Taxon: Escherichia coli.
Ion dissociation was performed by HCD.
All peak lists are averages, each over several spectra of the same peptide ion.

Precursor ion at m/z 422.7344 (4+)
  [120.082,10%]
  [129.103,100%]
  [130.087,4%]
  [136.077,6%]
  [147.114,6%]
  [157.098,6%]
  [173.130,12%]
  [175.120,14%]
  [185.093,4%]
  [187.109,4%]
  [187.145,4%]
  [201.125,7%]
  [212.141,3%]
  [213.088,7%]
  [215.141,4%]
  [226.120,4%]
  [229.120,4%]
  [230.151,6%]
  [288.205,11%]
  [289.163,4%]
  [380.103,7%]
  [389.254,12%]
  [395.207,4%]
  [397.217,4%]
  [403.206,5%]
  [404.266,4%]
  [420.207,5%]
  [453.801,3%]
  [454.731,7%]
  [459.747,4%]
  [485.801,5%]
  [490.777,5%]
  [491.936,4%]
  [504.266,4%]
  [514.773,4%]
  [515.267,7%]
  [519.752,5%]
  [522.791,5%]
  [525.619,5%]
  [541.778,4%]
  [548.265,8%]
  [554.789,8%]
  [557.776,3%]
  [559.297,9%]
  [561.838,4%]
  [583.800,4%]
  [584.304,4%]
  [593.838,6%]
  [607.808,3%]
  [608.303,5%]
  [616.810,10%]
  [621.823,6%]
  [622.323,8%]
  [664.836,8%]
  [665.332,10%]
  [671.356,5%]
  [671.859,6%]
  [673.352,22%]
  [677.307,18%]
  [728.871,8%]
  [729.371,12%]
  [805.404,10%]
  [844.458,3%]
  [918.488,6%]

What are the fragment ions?
y1	175.120
y2	289.163
y3	420.207
y4	548.265
y5	677.307
y6	805.404
y6++	403.206
y7	918.488
y7++	459.747
y9++	559.297
y10++	616.810
y11++	673.352
y12+++	491.936
y13+++	525.619
b2	215.141
y8-H2O++	514.773
y8-NH3++	515.267
y10-H2O++	607.808
y10-NH3++	608.303
y11-NH3++	664.836
b10-H2O++	561.838
a2	187.145
precursor++	844.458
y11-NH3++ iso1	665.332

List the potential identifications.
  LTKLDAQLKEQMNR (confidence 0.99)

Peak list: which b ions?
b2.

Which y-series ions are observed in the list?
y1, y2, y3, y4, y5, y6, y7, y9, y10, y11, y12 and y13.

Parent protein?
Uncharacterized protein YggN (yggN, P0ADS9), residues 120 to 133.

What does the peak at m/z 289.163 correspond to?
What appears at m/z 289.163 is y2, namely the last 2 residues (NR), charge 1+.